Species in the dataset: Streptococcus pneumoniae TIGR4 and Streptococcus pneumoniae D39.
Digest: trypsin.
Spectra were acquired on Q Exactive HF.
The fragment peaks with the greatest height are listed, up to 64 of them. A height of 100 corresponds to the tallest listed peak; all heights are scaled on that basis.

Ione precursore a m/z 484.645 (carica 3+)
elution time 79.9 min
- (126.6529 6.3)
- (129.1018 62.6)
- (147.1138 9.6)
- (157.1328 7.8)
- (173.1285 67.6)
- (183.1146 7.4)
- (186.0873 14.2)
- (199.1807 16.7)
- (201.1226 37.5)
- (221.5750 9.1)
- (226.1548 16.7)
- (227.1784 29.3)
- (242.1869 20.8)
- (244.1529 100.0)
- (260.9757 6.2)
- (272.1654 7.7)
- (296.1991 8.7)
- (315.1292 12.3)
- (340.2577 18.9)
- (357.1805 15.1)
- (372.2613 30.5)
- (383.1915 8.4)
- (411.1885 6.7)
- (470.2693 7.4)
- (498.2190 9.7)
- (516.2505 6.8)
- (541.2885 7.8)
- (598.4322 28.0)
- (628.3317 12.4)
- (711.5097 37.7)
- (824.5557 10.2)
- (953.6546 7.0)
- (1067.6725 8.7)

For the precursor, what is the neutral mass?
First m/z − 1.00728, then × 3: 1450.913 Da.

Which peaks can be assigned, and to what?
y1 = 147.1138, y3 = 372.2613, y5 = 598.4322, y6 = 711.5097, y8 = 953.6546, y9 = 1067.6725, b2 = 201.1226, b6 = 628.3317, y1-H2O = 129.1018, y2-H2O = 226.1548, b2-H2O = 183.1146, b3-H2O = 296.1991, a2 = 173.1285, int. ANE = 315.1292, int. ILL = 340.2577, int. NEI = 357.1805

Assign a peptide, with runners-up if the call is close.
LSLANEILLIKPK - almost certain

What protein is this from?
Ribonuclease J (rnjB, A0A4L1HL03, Streptococcus pneumoniae), residues 269 to 281 (shared; other genes: 2).

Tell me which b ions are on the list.
b2 and b6.

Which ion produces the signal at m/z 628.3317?
m/z 628.3317 is assigned as b6, that is, the first 6 residues (LSLANE), charge 1+.

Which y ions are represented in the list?
y1, y3, y5, y6, y8 and y9.